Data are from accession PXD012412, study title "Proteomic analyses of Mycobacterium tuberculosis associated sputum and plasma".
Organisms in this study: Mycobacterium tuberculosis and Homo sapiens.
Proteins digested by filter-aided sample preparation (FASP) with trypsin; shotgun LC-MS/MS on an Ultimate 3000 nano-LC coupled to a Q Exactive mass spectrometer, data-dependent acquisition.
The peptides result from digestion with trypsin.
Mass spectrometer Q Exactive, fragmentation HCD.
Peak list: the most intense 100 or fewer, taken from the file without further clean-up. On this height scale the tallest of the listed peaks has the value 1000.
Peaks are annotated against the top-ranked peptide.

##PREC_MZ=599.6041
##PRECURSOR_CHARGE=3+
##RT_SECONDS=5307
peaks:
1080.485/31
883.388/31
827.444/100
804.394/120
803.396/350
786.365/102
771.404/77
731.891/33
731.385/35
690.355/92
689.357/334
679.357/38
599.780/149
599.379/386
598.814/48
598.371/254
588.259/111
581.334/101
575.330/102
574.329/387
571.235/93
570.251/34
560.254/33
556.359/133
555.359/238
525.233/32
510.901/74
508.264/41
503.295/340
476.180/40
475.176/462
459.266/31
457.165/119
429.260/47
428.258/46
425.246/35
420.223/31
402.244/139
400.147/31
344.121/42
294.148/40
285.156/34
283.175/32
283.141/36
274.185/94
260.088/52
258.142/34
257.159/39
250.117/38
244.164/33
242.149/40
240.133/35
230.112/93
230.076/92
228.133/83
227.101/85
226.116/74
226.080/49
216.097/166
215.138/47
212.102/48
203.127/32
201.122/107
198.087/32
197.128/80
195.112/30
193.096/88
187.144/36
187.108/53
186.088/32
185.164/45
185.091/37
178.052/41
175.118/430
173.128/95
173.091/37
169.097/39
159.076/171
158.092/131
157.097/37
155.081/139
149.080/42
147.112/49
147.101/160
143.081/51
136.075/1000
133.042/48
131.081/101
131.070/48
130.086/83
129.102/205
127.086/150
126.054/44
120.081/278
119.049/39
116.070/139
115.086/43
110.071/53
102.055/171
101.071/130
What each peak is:
175.118: y1
274.185: y2
402.244: y3
503.295: y4
574.329: y5
689.357: y6
803.396: y7
159.076: b1
216.097: b2
475.176: b5
588.259: b6
158.092: y1-NH3
257.159: y2-NH3
786.365: y7-NH3
198.087: b2-H2O
457.165: b5-H2O
570.251: b6-H2O
131.081: a1
155.081: internal AT-H2O
173.091: internal AT
212.102: internal TQ-H2O
228.133: internal QV
230.076: internal ND
230.112: internal TQ
260.088: internal SGD
101.071: Imm-Q
102.055: Imm-E
136.075: Imm-Y
476.180: b5 13C
575.330: y5 13C
690.355: y6 13C
804.394: y7 13C
Likeliest peptide: [Carbamidomethyl]-TGSGDIENYNDATQVR
Probability: 0.85
Elemental formula: C72H113N23O31; Precursor mass error: -3.8 ppm; Matched intensity: 54%; Bond coverage: 11 of 15; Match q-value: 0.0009